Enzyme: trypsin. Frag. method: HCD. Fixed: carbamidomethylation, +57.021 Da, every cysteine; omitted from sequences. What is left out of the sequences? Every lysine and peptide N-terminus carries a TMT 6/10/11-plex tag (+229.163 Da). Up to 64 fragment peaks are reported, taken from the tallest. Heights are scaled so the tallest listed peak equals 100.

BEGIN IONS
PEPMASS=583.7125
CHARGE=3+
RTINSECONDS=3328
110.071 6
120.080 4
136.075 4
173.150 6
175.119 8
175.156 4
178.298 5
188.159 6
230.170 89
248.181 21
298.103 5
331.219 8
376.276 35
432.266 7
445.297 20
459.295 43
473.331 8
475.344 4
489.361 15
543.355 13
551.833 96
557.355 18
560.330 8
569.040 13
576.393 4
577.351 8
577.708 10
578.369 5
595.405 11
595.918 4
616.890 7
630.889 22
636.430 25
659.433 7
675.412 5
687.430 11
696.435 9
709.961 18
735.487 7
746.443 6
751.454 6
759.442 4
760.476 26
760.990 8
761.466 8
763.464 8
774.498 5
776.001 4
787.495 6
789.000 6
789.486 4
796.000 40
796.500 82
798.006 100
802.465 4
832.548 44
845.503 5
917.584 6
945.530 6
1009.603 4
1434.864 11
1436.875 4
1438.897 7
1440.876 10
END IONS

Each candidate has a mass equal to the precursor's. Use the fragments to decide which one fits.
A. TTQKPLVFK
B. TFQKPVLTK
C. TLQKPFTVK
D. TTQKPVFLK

Answer: D (TTQKPVFLK). The counts of b and y ions that match are 12 for A, 5 for B, 6 for C and 15 for D.

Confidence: almost certain, 99%
Labelled peaks:
230.170	tag ion
832.548	y5
459.295	b4²⁺
376.276	y1
636.430	y3
630.889	b7²⁺
557.355	b6²⁺
709.961	y8²⁺
489.361	y2
687.430	b8²⁺
595.405	y6²⁺
577.708	precursor-H2O³⁺
331.219	b1
560.330	b3
659.433	y7²⁺
432.266	b2
917.584	b4
120.080	imm F